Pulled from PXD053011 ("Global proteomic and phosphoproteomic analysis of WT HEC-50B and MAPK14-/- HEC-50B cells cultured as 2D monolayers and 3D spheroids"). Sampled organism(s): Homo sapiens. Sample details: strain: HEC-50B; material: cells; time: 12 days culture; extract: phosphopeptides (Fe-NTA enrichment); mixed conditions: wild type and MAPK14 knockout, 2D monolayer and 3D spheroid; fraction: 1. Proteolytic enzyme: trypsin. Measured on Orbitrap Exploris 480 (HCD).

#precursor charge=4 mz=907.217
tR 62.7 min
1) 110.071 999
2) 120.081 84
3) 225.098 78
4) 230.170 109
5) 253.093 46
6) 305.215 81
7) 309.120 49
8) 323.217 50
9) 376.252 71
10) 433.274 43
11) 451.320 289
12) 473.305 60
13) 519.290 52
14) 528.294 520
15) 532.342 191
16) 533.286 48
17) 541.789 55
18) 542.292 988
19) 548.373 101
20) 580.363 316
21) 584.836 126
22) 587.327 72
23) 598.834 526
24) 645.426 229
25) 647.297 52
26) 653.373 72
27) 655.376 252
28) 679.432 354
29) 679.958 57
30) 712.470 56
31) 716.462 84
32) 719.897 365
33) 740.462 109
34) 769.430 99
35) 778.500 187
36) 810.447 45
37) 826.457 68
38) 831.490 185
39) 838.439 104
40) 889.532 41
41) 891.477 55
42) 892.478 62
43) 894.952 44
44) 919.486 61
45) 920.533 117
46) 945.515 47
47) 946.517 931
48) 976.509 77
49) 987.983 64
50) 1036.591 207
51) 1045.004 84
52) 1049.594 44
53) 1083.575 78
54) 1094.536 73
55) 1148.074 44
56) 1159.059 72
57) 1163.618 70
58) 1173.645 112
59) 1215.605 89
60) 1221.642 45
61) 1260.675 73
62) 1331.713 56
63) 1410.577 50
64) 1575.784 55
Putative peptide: (tmtpro)-AGVLADDHLIEVNGENVEDASHEEVVEK(tmtpro)
Assignment confidence: firm, 99%
PTMs: a TMTpro tag on the N-terminus and a TMTpro tag on K28; Theoretical neutral mass: 3624.8404 Da; Intensity explained: 78%; Bond coverage: 24 of 27; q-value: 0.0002; Measured neutral mass: 3624.839 Da
Matched peaks:
110.071  imm. H
225.098  int. SH
253.093  int. DH
305.215  whole tag
376.252  b1
433.274  b2
451.320  y1
532.342  b3
533.286  b8-H2O²⁺
542.292  b8²⁺
580.363  y2
587.327  y7²⁺
598.834  b9²⁺
645.426  b4
655.376  b10²⁺
679.432  y3
716.462  b5
719.897  b11²⁺
769.430  b12²⁺
778.500  y4
826.457  b13²⁺
831.490  b6
889.532  y5-H2O
894.952  y13²⁺
919.486  b15²⁺
946.517  b7
976.509  b16²⁺
987.983  y15²⁺
1036.591  y6
1045.004  y16²⁺
1083.575  b8
1094.536  y17²⁺
1148.074  b19²⁺
1159.059  y18²⁺
1173.645  y7
1215.605  y19²⁺
1260.675  y8
1331.713  y9
1575.784  y11